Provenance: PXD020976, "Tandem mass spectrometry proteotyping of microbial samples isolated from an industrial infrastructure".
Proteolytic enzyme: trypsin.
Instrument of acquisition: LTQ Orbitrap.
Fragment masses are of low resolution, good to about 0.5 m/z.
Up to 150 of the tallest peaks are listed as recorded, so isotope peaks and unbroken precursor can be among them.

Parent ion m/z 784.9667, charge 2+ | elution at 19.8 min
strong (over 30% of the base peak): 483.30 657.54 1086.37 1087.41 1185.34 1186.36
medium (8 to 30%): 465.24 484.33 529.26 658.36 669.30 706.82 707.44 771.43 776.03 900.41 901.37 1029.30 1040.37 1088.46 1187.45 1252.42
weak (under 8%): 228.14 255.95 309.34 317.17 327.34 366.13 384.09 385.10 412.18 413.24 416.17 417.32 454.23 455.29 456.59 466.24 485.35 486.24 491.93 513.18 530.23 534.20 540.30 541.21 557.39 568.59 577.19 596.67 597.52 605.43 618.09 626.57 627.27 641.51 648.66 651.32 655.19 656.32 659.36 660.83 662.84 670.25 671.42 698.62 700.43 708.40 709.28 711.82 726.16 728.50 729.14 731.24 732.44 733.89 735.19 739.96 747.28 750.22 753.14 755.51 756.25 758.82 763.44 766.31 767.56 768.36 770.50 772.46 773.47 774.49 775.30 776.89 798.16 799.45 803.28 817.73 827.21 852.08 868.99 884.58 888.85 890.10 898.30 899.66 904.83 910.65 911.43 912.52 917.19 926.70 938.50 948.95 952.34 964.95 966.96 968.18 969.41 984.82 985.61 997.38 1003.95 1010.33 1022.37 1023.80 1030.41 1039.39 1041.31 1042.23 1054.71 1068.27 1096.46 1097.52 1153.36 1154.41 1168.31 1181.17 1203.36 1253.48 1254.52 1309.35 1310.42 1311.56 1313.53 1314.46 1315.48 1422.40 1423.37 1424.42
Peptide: GVVKVGEEIEIVGIK (low, 50%); GVVKVGEELEIVGIK (low, 50%)
Mass alone cannot separate the I and L versions.
Identified fragments for the first candidate: 317.17 (y3); 416.17 (y4); 529.26 (y5); 771.43 (y7); 900.41 (y8); 1029.30 (y9); 1086.37 (y10); 1185.34 (y11); 1313.53 (y12); 657.54 (y12²⁺); 706.82 (y13²⁺); 255.95 (b3); 384.09 (b4); 483.30 (b5); 540.30 (b6); 669.30 (b7); 911.43 (b9); 1040.37 (b10); 1252.42 (b12); 366.13 (b4-H2O); 465.24 (b5-H2O); 651.32 (b7-H2O); 455.29 (a5); 776.03 (parent-H2O²⁺); 385.10 (b4 iso1); 417.32 (y4 iso1); 484.33 (b5 iso1); 530.23 (y5 iso1); 541.21 (b6 iso1); 670.25 (b7 iso1); 772.46 (y7 iso1); 901.37 (y8 iso1); 912.52 (b9 iso1); 1041.31 (b10 iso1); 1087.41 (y10 iso1); 1186.36 (y11 iso1); 1253.48 (b12 iso1)